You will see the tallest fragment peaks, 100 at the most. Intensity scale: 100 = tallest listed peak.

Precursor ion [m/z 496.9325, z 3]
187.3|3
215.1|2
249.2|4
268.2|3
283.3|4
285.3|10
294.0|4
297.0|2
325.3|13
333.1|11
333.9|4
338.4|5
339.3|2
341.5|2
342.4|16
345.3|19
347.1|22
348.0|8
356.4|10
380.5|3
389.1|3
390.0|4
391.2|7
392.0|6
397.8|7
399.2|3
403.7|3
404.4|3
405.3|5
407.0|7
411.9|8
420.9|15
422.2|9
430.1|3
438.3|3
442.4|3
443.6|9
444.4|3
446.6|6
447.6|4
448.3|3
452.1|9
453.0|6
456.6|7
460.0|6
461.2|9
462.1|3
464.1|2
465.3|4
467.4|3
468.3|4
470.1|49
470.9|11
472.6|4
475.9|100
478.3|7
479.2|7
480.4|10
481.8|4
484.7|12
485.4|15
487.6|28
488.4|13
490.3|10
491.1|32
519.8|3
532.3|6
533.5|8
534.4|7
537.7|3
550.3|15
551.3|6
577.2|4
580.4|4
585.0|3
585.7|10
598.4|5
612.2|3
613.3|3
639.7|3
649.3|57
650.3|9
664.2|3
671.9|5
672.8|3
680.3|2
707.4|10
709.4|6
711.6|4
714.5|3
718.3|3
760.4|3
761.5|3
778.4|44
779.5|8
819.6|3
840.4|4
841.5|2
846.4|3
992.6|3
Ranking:
1. RKPDTIEVQQMK(ox) [0.99]
Mods: oxidation on K12; Elemental formula: C62H109N19O21S; Calculated mass: 1487.7766 Da; Precursor mass error: -0.6 ppm; Share of listed intensity explained: 37%; Cleavages seen: 6 of 11
Ions assigned:
* 285.3 = b2
* 325.3 = y5++
* 347.1 = b6-H2O++
* 356.4 = b6++
* 411.9 = b7-H2O++
* 420.9 = b7++
* 422.2 = y3
* 461.2 = b8-H2O++
* 470.1 = b8++
* 491.1 = prec-H2O+++
* 550.3 = y4
* 551.3 = y4 13C
* 649.3 = y5
* 650.3 = y5 13C
* 778.4 = y6
* 779.5 = y6 13C
* 840.4 = b7
* 841.5 = b7 13C
* 992.6 = y8

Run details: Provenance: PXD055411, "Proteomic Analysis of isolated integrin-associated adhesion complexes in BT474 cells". Sample: Homo sapiens. Recorded for this sample: strain: BT474; material: isolated integrin-associated adhesion complexes. Spectrometer: LTQ FT. Low-resolution MS/MS; allow 0.5 m/z on fragment masses.